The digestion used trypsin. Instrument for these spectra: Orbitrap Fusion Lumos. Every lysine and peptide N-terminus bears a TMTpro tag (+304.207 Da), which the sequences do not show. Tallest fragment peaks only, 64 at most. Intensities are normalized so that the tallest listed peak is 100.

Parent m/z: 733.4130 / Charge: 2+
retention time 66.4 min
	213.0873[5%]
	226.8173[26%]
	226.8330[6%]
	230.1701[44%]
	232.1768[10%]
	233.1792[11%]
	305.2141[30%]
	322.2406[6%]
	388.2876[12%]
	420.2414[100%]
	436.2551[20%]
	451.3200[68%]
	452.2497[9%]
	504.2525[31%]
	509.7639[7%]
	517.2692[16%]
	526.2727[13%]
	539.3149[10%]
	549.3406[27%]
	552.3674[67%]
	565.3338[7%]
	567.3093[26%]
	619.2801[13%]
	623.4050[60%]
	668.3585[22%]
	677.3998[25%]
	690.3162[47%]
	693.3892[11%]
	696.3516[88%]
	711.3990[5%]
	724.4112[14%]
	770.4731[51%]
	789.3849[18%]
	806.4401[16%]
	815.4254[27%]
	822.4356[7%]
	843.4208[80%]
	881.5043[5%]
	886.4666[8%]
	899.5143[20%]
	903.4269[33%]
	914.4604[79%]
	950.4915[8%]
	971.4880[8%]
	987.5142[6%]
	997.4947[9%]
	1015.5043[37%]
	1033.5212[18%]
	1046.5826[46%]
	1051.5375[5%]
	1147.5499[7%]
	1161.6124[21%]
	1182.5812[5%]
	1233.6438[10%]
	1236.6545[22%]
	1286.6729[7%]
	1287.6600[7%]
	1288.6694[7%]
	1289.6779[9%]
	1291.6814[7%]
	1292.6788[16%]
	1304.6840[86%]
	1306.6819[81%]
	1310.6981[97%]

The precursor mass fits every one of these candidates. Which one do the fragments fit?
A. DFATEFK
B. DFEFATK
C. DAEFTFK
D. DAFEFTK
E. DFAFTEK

B, DFEFATK.

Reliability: high, 99%
Labelled peaks: cleaved tag = 305.2141; b1 = 420.2414; y1 = 451.3200; a2 = 539.3149; y2 = 552.3674; b2 = 567.3093; y3 = 623.4050; a3 = 668.3585; b3 = 696.3516; prec-H2O^2 = 724.4112; y4 = 770.4731; a4 = 815.4254; b4 = 843.4208; y5-H2O = 881.5043; a5 = 886.4666; y5 = 899.5143; b5 = 914.4604; a6 = 987.5142; b6-H2O = 997.4947; b6 = 1015.5043; y6 = 1046.5826
Probable second peptide in the scan: M(+15.99)IQEQTMLNVADNSGAR (3+, m/z 733.37): y5 = 504.2525; b2 = 565.3338; y6 = 619.2801; y7 = 690.3162; b3 = 693.3892; y8 = 789.3849; b4 = 822.4356; y9 = 903.4269; b5 = 950.4915; b6 = 1051.5375; y11 = 1147.5499; b7 = 1182.5812